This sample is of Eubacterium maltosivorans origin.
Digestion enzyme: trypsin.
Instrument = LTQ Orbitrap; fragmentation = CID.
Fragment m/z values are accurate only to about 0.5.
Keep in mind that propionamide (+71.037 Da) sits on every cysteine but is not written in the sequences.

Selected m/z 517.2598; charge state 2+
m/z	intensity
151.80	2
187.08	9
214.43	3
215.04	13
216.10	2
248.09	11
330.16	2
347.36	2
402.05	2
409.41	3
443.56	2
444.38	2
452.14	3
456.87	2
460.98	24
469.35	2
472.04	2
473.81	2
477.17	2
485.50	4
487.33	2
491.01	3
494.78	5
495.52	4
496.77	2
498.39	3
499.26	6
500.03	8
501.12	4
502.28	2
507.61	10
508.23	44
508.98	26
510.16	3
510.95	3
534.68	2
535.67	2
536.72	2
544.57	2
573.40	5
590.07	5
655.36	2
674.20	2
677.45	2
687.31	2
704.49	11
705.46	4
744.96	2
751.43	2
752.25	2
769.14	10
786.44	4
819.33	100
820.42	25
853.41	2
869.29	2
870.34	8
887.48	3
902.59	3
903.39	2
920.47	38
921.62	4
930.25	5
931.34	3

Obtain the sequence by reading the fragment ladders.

The precursor, m/z 517.2598 with charge state 2+, has neutral mass 1032.505 Da.

y series, C-terminal residue first, counted from water plus a proton (19.018):
y2 248.09: +229.07 = perhaps D + N, or K/Q + T (order unknown)
y3 347.36: +99.27 = V
y 704.49: +357.13 = an unresolved gap
y 819.33: +114.84 = D
y 920.47: +101.14 = T
From the last y ion to the intact peptide (MH+): 113.04 = L/I

b-ion ladder, read starting at the N-terminus, from a single proton (1.007):
b2 215.04: +214.03 = perhaps D + V, or L/I + T (order unknown)
b 786.44: +571.40 = an unresolved gap
b 887.48: +101.04 = T
From the last b ion to the whole peptide (MH+ - H2O): 128.02 = K/Q

These singly charged ions give only part of the sequence: LTD[357.13]VT(K/Q). Any L could be I.

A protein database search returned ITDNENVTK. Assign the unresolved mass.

NEN weighs 357.128, for the gap of 357.13.
The peptide's calculated mass is 1032.509 Da.

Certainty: 99%
Peak annotations: 248.09 [y2]; 347.36 [y3]; 704.49 [y6]; 819.33 [y7]; 920.47 [y8]; 215.04 [b2]; 786.44 [b7]; 887.48 [b8]; 769.14 [b7-NH3]; 870.34 [b8-NH3]; 187.08 [a2]; 460.98 [y4 or y8^2]; 508.23 [p-H2O^2]; 705.46 [y6 isotope]; 820.42 [y7 isotope]; 921.62 [y8 isotope]